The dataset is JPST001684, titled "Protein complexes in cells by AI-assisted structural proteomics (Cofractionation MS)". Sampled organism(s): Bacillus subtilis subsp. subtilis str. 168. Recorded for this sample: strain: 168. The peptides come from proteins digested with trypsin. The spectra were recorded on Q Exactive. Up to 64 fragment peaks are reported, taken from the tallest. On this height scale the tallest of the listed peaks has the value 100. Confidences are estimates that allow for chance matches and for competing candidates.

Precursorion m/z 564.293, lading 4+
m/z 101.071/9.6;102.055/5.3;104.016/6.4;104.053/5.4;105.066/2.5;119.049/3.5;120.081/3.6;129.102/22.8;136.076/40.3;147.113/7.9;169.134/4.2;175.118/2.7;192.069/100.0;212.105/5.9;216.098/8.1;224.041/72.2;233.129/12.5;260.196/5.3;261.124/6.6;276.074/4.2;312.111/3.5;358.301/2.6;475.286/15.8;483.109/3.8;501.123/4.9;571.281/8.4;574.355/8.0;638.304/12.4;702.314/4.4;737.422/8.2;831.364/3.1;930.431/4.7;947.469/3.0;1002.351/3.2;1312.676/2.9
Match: DRLEGMEVKPYAQYVSQIK
Match probability: 0.99
Modifications: none | Formula: C100H160N26O31S | Bonds covered: 8 of 18 | Taxon: Bacillus subtilis
Peak assignments:
* 101.071 = imm Q
* 102.055 = imm E
* 104.053 = imm M
* 129.102 = y1-18
* 136.076 = imm Y
* 147.113 = y1
* 260.196 = y2
* 475.286 = y4
* 571.281 = b5
* 574.355 = y5
* 737.422 = y6
* 831.364 = b7
* 930.431 = b8